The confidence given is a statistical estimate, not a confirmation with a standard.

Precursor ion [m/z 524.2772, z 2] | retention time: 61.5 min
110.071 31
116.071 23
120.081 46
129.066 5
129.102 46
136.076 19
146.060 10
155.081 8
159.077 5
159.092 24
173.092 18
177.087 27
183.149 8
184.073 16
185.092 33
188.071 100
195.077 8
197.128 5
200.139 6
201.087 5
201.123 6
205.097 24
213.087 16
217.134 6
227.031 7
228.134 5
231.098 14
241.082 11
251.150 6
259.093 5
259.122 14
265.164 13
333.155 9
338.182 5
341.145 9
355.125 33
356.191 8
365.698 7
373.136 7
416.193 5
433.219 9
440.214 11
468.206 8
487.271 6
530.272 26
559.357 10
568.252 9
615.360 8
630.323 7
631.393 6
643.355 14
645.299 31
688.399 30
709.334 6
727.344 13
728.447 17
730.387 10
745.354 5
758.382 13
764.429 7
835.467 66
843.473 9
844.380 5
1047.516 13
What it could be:
* DPFERLISA (0.99)
Precursor mass error: +0.2 ppm | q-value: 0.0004 | From protein: Carbohydrate sulfotransferase 10 (CHST10, O43529) | Location: 190-198 | Precursor neutral mass: 1046.540 Da | Residues whose order the peaks leave open: D1-P2, S8-A9
Annotation:
mz,ion
835.47,y7
120.08,imm F
185.09,a2
645.30,b5
688.40,y6
177.09,y2
530.27,PFER internal
213.09,b2
643.36,PFERL internal
758.38,b6
730.39,a6
559.36,y5
433.22,FER internal
195.08,b2-H2O
159.08,y2-H2O

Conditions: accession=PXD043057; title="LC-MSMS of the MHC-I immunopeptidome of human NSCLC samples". The sample material stems from Homo sapiens. Sample details: material: lung tumor tissue; clinical group: non-small cell lung carcinoma; extract: MHC class I immunoprecipitation (W6/32), eluted peptides. The peptides were measured without protease digestion. The measurements were made on orbitrap.